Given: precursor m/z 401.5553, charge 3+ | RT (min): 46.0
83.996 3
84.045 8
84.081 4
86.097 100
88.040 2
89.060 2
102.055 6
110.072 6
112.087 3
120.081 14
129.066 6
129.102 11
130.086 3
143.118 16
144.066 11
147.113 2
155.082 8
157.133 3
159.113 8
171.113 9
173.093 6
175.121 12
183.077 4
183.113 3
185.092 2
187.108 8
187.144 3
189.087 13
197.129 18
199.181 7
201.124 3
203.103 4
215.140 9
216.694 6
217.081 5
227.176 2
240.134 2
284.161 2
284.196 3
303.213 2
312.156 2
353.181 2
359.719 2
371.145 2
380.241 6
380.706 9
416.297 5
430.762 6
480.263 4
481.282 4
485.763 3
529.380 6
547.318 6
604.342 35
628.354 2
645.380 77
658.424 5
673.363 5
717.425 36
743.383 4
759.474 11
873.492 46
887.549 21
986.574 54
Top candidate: DTILDVRSQR
Conf.: 95%
Alternatives: none in contention
Elemental formula: C49H87N17O18
Monoisotopic mass: 1201.6415 Da
Precursor mass error: +2.1 ppm
Bond coverage: 5 of 9
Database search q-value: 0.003
Protein's organism: Homo sapiens
Measured neutral mass: 1201.644 Da
Peak annotations:
mz,ion
175.121,y1
645.380,y5
380.706,y6^2
873.492,y7
986.574,y8
217.081,b2
628.354,y5-NH3
743.383,y6-NH3
312.156,b3-H2O
88.040,a1
189.087,a2
187.144,int. TI-CO
197.129,int. TI-H2O
199.181,int. IL-CO
215.140,int. TI
227.176,int. IL
84.045,imm. Q-NH3
86.097,imm. L/I
112.087,imm. R-NH3

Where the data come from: The biological source of the sample is Homo sapiens. The samples were not digested with a protease. MS instrument: orbitrap.